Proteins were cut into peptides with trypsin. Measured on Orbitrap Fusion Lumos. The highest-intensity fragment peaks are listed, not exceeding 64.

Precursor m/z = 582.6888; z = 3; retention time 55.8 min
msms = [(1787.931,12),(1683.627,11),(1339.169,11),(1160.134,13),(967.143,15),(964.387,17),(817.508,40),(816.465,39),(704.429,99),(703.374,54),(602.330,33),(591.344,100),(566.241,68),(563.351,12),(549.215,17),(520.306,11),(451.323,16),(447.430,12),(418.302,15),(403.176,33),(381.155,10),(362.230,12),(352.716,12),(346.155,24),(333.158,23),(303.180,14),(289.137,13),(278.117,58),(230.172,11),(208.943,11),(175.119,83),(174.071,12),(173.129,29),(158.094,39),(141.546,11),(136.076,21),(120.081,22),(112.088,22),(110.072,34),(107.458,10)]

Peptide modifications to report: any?
Yes, it is modified: a TMTpro tag on the N-terminus.

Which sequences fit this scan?
[+304.2071]-GGTAILLLTGLEQR
P(correct): 0.99

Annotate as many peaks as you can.
112.088 -> Imm-R-17, 158.094 -> y1-17, 175.119 -> y1, 303.180 -> y2, 362.230 -> b1, 520.306 -> b3, 563.351 -> a4, 591.344 -> b4, 602.330 -> y5, 703.374 -> y6, 704.429 -> b5, 816.465 -> y7, 817.508 -> b6

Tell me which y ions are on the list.
y1, y2, y5, y6 and y7.

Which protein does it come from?
Calmodulin-binding transcription activator 2 (Camta2, Q80Y50), residues 327 to 340.